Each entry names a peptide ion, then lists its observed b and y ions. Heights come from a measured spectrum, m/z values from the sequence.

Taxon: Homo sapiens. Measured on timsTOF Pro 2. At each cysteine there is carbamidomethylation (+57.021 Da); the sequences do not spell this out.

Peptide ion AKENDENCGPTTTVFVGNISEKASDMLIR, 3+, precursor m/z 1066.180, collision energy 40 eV
532.328  44 = y4; 558.252  16 = b5; 575.300  62 = y10^2+; 717.375  62 = y13^2+; 889.977  62 = y16^2+; 933.519  16 = y8; 961.368  44 = b8; 991.025  93 = y18^2+
1067.989  100 = b20^2+; 1090.075  36 = y20^2+; 1149.593  33 = y10; 1333.106  57 = b25^2+; 1418.585  34 = b13

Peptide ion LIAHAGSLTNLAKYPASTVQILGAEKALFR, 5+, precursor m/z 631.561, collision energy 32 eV
322.187  65 = y2; 435.271  36 = y3; 446.256  57 = y8^2+; 502.798  100 = y9^2+; 506.309  67 = y4; 546.314  10 = b11^2+; 559.340  44 = y10^2+; 623.369  25 = y11^2+
634.404  10 = y5; 650.362  13 = b7; 727.412  22 = b14^2+; 763.446  28 = y6; 834.483  22 = y7; 864.494  11 = b9; 891.505  41 = y8; 978.537  57 = b10
1004.589  44 = y9; 1145.650  40 = y21^2+; 1162.658  32 = b12

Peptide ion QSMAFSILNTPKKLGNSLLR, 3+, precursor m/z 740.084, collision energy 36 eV
488.319  30 = y4; 659.383  14 = y6; 772.468  49 = y7; 783.988  84 = y14^2+; 827.504  100 = y15^2+; 900.562  37 = y8; 936.557  19 = y17^2+; 1002.077  37 = y18^2+
1340.801  31 = y12

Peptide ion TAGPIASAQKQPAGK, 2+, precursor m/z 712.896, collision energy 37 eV
204.134  38 = y2; 372.224  100 = y4; 440.250  9 = b5; 500.283  28 = y5; 511.287  43 = b6; 598.320  8 = b7; 628.378  35 = y6; 756.436  9 = y7
797.415  18 = b9; 827.473  19 = y8; 914.505  41 = y9; 925.510  35 = b10; 985.543  17 = y10; 1053.569  28 = b11; 1098.627  9 = y11; 1150.621  9 = b12
1195.679  32 = y12; 1252.701  9 = y13

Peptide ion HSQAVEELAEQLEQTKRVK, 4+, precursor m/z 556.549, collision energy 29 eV
262.135  95 = b5^2+; 353.157  72 = b3; 402.282  33 = y3; 424.194  100 = b4; 523.262  74 = b5; 530.377  48 = y4; 565.338  35 = y9^2+; 629.859  47 = y10^2+
631.425  45 = y5; 652.305  58 = b6; 665.378  14 = y11^2+; 721.920  24 = y12^2+; 759.484  24 = y6; 781.348  48 = b7; 786.441  11 = y13^2+; 888.526  63 = y7
965.469  13 = b9; 1001.610  27 = y8